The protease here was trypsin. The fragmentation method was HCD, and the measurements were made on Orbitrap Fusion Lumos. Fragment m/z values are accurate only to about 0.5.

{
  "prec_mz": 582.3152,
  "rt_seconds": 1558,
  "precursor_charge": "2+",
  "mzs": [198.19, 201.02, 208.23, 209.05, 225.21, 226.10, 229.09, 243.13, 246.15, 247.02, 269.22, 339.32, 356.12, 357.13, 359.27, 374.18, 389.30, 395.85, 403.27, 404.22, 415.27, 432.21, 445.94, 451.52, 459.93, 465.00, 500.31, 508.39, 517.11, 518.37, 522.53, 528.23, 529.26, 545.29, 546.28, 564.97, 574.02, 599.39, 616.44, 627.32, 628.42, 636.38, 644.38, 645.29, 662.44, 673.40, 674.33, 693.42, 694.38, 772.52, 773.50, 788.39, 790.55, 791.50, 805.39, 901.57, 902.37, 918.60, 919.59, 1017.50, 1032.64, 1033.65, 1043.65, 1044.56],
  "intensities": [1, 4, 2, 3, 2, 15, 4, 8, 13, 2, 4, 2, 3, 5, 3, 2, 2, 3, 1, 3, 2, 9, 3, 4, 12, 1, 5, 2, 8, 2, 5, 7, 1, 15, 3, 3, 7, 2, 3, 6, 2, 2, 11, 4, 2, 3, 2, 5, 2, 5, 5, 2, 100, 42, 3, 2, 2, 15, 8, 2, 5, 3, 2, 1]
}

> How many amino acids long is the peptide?
10 amino acid residues.

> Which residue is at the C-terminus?
K (lysine).

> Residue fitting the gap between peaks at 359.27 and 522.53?
With a residue mass of 163.06, tyrosine (Y) matches the gap of 163.26.

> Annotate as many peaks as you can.
- 229.09: b2-17
- 246.15: b2 or y2
- 356.12: b3-18
- 357.13: b3-17
- 359.27: y3
- 374.18: b3
- 395.85: y7^2
- 459.93: y8^2 or b8^2
- 517.11: y9^2
- 522.53: y4
- 528.23: b5
- 529.26: b5 isotope
- 693.42: y6
- 694.38: y6 isotope
- 772.52: y7-18
- 790.55: y7
- 791.50: y7 isotope
- 805.39: b7
- 918.60: y8 or b8
- 1017.50: b9
- 1032.64: y9
- 1033.65: y9 isotope

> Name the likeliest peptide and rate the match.
1. MNKPGNYLVK: 99%

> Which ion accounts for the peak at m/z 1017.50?
What appears at m/z 1017.50 is b9, namely the first 9 residues (MNKPGNYLV), charge 1+.

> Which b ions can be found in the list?
b3, b5, b7 and b9.

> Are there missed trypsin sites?
No.

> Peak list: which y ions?
y3, y4, y6, y7 and y9.